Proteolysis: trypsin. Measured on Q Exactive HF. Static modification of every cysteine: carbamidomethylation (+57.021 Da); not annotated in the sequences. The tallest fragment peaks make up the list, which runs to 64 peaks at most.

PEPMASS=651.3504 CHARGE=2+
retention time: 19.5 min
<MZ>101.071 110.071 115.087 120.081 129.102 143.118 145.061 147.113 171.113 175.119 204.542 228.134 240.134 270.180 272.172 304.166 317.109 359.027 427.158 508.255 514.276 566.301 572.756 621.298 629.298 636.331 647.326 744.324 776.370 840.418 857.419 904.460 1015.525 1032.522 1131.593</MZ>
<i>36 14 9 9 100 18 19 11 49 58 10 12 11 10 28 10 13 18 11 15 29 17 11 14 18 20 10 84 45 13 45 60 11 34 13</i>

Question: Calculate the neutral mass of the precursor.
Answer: The m/z less the proton mass (1.00728), all multiplied by 2, is 1300.686 Da.

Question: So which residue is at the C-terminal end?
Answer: Arginine, written R.

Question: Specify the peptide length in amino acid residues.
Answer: It has 11 residues.

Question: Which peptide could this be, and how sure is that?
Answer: AVVQKECAQIR (confidence 90%)

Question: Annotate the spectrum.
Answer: 101.071 [imm(Q)], 143.118 [a(2)+], 171.113 [b(2)+], 175.119 [y(1)+], 270.180 [b(3)+], 508.255 [y(8)-NH3++], 566.301 [y(9)++], 647.326 [y(5)+], 776.370 [y(6)+], 904.460 [y(7)+], 1032.522 [y(8)+], 1131.593 [y(9)+]

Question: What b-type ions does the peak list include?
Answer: b2 and b3.

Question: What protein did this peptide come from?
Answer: Clathrin/coatomer adaptor adaptin-like N-terminal domain-containing protein (DPMN_180020, A0A9D4EF66), residues 32 to 42.

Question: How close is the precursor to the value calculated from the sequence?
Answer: Against the calculated m/z of 651.3534, the error is -4.5 ppm.

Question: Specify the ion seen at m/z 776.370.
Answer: Peak at m/z 776.370, assigned y(6)+: the last 6 residues (ECAQIR), charge 1+.